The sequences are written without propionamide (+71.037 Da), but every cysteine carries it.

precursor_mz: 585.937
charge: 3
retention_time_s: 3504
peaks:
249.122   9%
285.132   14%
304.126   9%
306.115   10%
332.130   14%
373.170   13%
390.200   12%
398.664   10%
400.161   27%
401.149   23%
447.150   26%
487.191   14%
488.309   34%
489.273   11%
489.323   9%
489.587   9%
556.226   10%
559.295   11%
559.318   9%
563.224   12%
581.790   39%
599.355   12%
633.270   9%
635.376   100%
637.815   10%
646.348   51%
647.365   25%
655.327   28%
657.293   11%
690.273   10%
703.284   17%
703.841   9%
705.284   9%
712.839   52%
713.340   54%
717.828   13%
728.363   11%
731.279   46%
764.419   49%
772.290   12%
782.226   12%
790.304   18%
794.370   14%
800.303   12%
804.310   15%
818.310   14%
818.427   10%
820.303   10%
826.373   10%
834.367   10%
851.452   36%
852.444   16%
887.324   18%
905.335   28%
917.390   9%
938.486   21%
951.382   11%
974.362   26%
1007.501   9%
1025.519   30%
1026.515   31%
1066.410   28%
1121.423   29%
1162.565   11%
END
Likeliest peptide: (-18.01)-EGYDFHSSSEFEIVK, 70% / another sequence or form, 30%
Precursor neutral mass: 1754.789 Da
Explained peaks: 304.126 is a3 | 332.130 is b3 | 390.200 is FEI internal | 400.161 is DFH internal | 447.150 is b4 | 487.191 is DFHS internal | 488.309 is y4 | 489.273 is FEIV internal | 563.224 is YDFH internal | 581.790 is y10(2+) | 635.376 is y5 | 655.327 is y11(2+) | 703.284 is a6 | 703.841 is y12-18(2+) | 712.839 is y12(2+) | 713.340 is y12(2+) 13C | 731.279 is b6 | 764.419 is y6 | 794.370 is y13(2+) | 800.303 is b7-18 | 818.310 is b7 | 851.452 is y7 | 887.324 is b8-18 | 905.335 is b8 | 938.486 is y8 | 974.362 is b9-18 | 1007.501 is y9-18 | 1025.519 is y9 | 1026.515 is y9 13C | 1121.423 is b10 | 1162.565 is y10

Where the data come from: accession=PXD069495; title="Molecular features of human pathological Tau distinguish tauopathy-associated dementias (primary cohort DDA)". Species sampled: Homo sapiens. Experimental condition: material: cerebral cortex; clinical group: Alzheimer disease; extract: sarkosyl-insoluble fraction. Proteins were digested with trypsin. Acquisition instrument: timsTOF Pro.